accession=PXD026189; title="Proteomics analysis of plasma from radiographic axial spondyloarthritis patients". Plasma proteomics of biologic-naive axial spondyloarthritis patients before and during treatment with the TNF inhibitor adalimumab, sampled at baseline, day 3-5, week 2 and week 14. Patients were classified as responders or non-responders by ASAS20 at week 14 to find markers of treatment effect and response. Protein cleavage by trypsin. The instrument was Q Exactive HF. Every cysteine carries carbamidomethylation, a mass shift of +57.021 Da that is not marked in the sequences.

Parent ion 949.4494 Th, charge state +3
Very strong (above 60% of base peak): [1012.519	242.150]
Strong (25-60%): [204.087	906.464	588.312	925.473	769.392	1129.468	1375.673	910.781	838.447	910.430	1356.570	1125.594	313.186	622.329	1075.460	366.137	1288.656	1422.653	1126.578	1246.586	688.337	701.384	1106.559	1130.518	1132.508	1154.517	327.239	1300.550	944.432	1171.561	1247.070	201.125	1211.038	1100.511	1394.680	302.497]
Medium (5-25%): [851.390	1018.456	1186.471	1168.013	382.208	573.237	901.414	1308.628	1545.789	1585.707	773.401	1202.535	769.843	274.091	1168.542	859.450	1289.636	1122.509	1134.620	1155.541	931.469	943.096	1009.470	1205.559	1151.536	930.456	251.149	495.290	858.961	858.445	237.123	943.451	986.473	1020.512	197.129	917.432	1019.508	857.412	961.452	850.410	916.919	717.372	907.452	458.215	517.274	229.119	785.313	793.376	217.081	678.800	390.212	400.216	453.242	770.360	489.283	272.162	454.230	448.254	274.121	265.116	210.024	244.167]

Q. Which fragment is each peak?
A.
- y5, 622.33
- y6, 769.39
- y7, 906.46
- y9, 1106.56
- y11, 1308.63
- y12, 1422.65
- y13++, 793.38
- y14++, 850.41
- y16++, 944.43
- y18++, 1075.46
- y21++, 1211.04
- y22++, 1246.59
- b3, 242.15
- y21-NH3++, 1202.54
- b6-H2O, 495.29
- parent-H2O+++, 943.45
- internal LAS, 272.16
- internal AGLA, 313.19

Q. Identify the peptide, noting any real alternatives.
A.
* IAGLASAIDM[Oxidation]STNYNSDSLHFSNVFR, confident, 99%

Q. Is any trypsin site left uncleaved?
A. It has none.

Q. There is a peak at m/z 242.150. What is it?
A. mz=242.150; ion=b3; description=the first 3 residues (IAG), charge 1+